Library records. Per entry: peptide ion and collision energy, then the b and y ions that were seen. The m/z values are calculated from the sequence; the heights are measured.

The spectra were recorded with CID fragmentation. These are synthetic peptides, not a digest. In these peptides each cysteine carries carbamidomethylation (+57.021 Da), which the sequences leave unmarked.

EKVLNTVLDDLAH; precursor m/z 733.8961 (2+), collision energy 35
227.114 -- 74 <y2>
258.145 -- 111 <b2>
340.198 -- 185 <y3>
342.172 -- 37 <y6++>
343.198 -- 37 <b6++>
357.213 -- 259 <b3>
392.732 -- 74 <b7++>
442.230 -- 74 <y8++>
449.274 -- 19 <b8++>
455.225 -- 389 <y4>
470.297 -- 259 <b4>
499.251 -- 56 <y9++>
506.787 -- 56 <b9++>
555.793 -- 93 <y10++>
564.301 -- 56 <b10++>
570.252 -- 519 <y5>
584.340 -- 352 <b5>
605.327 -- 167 <y11++>
620.843 -- 130 <b11++>
656.361 -- 111 <b12++>
669.375 -- 500 <y12++>
683.336 -- 1000 <y6>
685.388 -- 278 <b6>
782.404 -- 537 <y7>
784.456 -- 204 <b7>
883.452 -- 833 <y8>
897.540 -- 222 <b8>
997.495 -- 871 <y9>
1012.567 -- 370 <b9>
1110.579 -- 907 <y10>
1127.594 -- 204 <b10>
1209.647 -- 500 <y11>
1240.678 -- 111 <b11>
1311.715 -- 556 <b12>

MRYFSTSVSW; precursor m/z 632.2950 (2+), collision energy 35
205.097 -- 180 <y1>
288.149 -- 30 <b2>
292.129 -- 610 <y2>
391.198 -- 40 <y3>
451.212 -- 20 <b3>
478.230 -- 100 <y4>
486.734 -- 30 <b8++>
530.250 -- 160 <b9++>
579.277 -- 50 <y5>
598.281 -- 130 <b4>
666.309 -- 70 <y6>
685.313 -- 70 <b5>
786.360 -- 140 <b6>
813.378 -- 20 <y7>
873.392 -- 100 <b7>
972.461 -- 1000 <b8>
976.441 -- 40 <y8>
1059.493 -- 550 <b9>

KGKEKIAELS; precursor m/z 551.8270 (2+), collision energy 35
219.134 -- 30 <y2>
314.219 -- 40 <b3>
419.214 -- 20 <y4>
443.261 -- 160 <b4>
459.269 -- 30 <y8++>
487.779 -- 60 <y9++>
499.306 -- 1000 <b9++>
532.298 -- 10 <y5>
571.356 -- 30 <b5>
660.393 -- 30 <y6>
684.440 -- 60 <b6>
755.477 -- 60 <b7>
789.435 -- 30 <y7>
884.520 -- 100 <b8>
917.530 -- 20 <y8>
974.552 -- 110 <y9>

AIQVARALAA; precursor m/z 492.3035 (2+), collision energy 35
161.092 -- 90 <y2>
185.128 -- 30 <b2>
274.176 -- 10 <y3>
313.187 -- 50 <b3>
320.200 -- 30 <b6++>
345.213 -- 20 <y4>
355.719 -- 20 <b7++>
400.243 -- 190 <y8++>
412.255 -- 240 <b4>
447.780 -- 1000 <b9++>
456.785 -- 40 <y9++>
483.293 -- 210 <b5>
501.314 -- 30 <y5>
572.352 -- 80 <y6>
639.394 -- 50 <b6>
671.420 -- 80 <y7>
710.431 -- 60 <b7>
799.478 -- 50 <y8>
823.515 -- 490 <b8>
894.552 -- 20 <b9>